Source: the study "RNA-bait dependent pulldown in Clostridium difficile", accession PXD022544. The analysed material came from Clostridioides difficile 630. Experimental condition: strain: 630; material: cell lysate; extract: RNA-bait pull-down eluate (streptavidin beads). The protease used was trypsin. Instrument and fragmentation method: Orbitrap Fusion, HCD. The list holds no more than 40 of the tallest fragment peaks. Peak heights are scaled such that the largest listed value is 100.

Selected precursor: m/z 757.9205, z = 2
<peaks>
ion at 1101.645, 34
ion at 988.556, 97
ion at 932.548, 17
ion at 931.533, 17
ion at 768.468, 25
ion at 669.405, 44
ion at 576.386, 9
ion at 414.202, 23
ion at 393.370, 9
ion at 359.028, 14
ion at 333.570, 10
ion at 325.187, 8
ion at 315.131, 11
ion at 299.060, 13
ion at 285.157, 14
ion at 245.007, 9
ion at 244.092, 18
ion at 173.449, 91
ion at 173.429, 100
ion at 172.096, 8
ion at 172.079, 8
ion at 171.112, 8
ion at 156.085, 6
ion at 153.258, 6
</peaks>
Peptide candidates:
1. VANEIGYVPNLVAR (99%)
Mods: none | Molecular formula: C68H111N19O20 | Share of listed intensity explained: 50% | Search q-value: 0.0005 | Organism: Clostridioides difficile
Labelled peaks: 171.112 b2, 244.092 internal-NE, 285.157 b3, 315.131 internal-ANE, 325.187 internal-PNL, 414.202 b4, 669.405 y6, 768.468 y7, 931.533 y8, 988.556 y9, 1101.645 y10